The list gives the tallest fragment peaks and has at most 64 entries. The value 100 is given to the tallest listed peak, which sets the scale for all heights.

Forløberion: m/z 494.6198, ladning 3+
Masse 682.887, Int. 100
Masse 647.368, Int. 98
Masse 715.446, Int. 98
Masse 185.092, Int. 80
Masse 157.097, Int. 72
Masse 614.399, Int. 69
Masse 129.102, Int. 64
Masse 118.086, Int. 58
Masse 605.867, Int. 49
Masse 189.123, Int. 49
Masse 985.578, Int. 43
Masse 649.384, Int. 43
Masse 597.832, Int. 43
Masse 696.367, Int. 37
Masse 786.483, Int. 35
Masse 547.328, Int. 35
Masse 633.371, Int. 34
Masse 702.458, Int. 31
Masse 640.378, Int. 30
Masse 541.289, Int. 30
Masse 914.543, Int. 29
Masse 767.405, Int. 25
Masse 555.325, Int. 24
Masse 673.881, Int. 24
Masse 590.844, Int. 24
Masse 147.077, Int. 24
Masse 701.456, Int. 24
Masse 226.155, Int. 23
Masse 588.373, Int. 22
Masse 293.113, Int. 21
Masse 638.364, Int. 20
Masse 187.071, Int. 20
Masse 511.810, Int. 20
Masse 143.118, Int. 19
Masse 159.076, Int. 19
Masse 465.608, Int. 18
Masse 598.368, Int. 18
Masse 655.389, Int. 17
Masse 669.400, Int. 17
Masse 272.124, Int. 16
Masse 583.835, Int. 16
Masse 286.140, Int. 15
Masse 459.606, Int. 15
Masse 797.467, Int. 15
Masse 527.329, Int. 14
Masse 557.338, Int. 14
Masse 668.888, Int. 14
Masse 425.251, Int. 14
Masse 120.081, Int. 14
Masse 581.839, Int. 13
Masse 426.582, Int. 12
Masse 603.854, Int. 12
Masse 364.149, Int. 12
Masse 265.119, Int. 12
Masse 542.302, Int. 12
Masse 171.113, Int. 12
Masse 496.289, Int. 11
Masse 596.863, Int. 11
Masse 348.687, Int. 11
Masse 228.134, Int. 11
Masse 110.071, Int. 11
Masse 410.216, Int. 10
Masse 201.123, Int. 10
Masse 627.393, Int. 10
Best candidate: SPSPKAGAATGRIVAV
Assignment confidence: near certain
Modified residues: none | Formula: C64H112N20O20 | Error: +0.9 ppm | Bond coverage: 13 of 15 | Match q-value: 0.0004 | Source protein: ATP synthase F(1) complex subunit beta, mitochondrial (ATP5F1B, P06576) | Protein positions: 51-66 | Taxon: Homo sapiens | Stretches of unproven order: G7-A8, G11-R12
Fragment assignments: [(118.09, "y1"), (157.10, "a2"), (159.08, "TG internal"), (171.11, "y2-H2O"), (185.09, "b2"), (189.12, "y2"), (226.16, "PK internal"), (272.12, "b3"), (348.69, "b8++"), (425.25, "PKAGA internal"), (465.61, "y15+++"), (496.29, "PKAGAA internal"), (541.29, "b12++"), (557.34, "y12++"), (596.86, "y13-H2O++"), (597.83, "b13++"), (605.87, "y13++"), (614.40, "y6"), (638.36, "b14-H2O++"), (640.38, "y14-H2O++"), (647.37, "b14++"), (649.38, "y14++"), (673.88, "b15-H2O++"), (682.89, "b15++"), (696.37, "b8"), (715.45, "y7"), (767.41, "b9"), (786.48, "y8"), (914.54, "y10"), (985.58, "y11")]

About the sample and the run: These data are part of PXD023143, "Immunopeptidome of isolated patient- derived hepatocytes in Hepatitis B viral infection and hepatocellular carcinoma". Species of origin: Homo sapiens. The sample: extract: HLA-I bound peptides (immunoprecipitation). Take into account that no protease digestion was applied to these peptides. The instrument was Orbitrap Fusion Lumos, and the fragmentation method was HCD.